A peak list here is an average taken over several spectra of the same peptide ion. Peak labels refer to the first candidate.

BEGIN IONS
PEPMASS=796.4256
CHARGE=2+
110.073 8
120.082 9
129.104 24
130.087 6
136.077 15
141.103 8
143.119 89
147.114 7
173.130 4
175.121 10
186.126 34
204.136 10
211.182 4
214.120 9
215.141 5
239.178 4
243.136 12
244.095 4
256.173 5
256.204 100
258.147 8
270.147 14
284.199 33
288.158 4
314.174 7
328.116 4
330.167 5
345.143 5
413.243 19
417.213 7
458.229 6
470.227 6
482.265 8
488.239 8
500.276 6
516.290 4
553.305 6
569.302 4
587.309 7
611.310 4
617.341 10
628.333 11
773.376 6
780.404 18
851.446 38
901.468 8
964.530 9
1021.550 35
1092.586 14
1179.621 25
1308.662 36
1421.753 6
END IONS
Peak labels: y1 (175.121) | y4 (516.290) | y5 (617.341) | y6 (780.404) | y7 (851.446) | y8 (964.530) | y9 (1021.550) | y10 (1092.586) | y11 (1179.621) | y12 (1308.662) | y13 (1421.753) | b2 (284.199) | b3 (413.243) | b4 (500.276) | b6 (628.333) | b4-H2O (482.265) | b5-H2O (553.305) | a1 (143.119) | a2 (256.204) | internal VN-CO (186.126) | internal VN (214.120) | internal LE-CO (215.141) | internal LE (243.136) | internal LES (330.167) | internal ESAG (345.143) | immonium Y (136.077)
Proposed peptide: (cam)-LLESAGIAYTVNQR
Confidence: very strong
Mods: carbamidomethylation on the N-terminus | Source protein: Histidine--tRNA ligase (hisS, P60906) | Residues: 243-256

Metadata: The sample analysed here came from Escherichia coli. Which fragmentation method? HCD.